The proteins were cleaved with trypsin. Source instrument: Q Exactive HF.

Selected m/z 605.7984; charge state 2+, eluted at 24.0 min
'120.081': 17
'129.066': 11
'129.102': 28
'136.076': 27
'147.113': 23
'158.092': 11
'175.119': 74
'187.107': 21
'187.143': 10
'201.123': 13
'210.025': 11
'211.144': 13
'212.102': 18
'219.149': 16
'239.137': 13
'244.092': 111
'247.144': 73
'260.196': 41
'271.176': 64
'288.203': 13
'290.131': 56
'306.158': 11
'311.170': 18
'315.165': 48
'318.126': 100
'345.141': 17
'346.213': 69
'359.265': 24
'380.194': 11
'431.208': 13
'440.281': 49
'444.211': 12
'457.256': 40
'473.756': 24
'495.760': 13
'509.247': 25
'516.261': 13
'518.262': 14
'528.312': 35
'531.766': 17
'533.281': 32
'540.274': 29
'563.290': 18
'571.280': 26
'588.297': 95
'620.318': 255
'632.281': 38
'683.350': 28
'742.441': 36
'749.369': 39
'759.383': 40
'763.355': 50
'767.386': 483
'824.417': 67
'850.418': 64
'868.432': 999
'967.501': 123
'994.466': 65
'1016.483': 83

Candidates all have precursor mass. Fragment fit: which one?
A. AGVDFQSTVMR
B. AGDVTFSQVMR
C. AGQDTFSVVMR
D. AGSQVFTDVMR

Option B. The matched b and y ions number 4 for A, 10 for B, 3 for C and 3 for D.

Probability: 0.99
Interpreted peaks: 120.081 F immonium, 129.066 b2, 158.092 y1-NH3, 175.119 y1, 201.123 internal VT, 244.092 b3, 306.158 y2, 315.165 internal SQV, 444.211 b5, 516.261 y4-NH3, 533.281 y4, 620.318 y5, 749.369 y6-H2O, 767.386 y6, 850.418 y7-H2O, 868.432 y7, 967.501 y8